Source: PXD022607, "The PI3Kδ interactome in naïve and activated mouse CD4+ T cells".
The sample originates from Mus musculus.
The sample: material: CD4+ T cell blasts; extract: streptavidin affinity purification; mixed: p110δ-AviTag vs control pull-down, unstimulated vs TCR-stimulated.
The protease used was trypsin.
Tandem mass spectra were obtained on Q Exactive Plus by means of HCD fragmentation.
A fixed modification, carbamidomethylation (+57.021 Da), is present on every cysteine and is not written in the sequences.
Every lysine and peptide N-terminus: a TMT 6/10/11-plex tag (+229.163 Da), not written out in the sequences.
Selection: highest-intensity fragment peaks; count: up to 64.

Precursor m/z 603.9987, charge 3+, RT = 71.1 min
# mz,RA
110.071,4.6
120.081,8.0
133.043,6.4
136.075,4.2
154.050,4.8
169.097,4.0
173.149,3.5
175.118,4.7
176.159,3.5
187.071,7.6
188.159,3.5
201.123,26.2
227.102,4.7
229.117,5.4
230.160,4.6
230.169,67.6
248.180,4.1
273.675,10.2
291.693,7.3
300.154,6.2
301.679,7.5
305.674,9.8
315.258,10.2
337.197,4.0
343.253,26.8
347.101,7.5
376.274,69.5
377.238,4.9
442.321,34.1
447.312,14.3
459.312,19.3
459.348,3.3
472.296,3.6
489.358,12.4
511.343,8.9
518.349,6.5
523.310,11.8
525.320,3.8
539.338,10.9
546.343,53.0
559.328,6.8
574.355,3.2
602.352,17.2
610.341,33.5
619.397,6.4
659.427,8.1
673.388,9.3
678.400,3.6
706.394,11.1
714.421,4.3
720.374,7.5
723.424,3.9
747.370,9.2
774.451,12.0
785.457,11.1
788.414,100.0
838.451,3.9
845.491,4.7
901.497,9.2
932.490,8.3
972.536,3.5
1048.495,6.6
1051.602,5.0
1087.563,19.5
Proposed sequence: LVCADIADISM[Oxidation]K [0.99]
Mods: oxidation on M11
Calculated mass: 1808.9782 Da
Cleavages seen: 11 of 11
Stretches of unproven order: none
Assignments: [(133.04, "Imm-C(cam)"), (187.07, "int AD"), (201.12, "int IS"), (229.12, "int DI"), (230.17, "intact tag"), (273.68, "y3-CH4SO²⁺"), (300.15, "int ADI"), (305.67, "y3²⁺"), (315.26, "a1"), (343.25, "b1"), (347.10, "int CAD"), (376.27, "y1"), (442.32, "b2"), (459.31, "y2-CH4SO"), (523.31, "y2"), (546.34, "y3-CH4SO"), (574.36, "a3"), (602.35, "b3"), (610.34, "y3"), (659.43, "y4-CH4SO"), (673.39, "b4"), (706.39, "y4-NH3"), (723.42, "y4"), (774.45, "y5-CH4SO"), (788.41, "b5"), (838.45, "y5"), (845.49, "y6-CH4SO"), (901.50, "b6"), (972.54, "b7"), (1087.56, "b8")]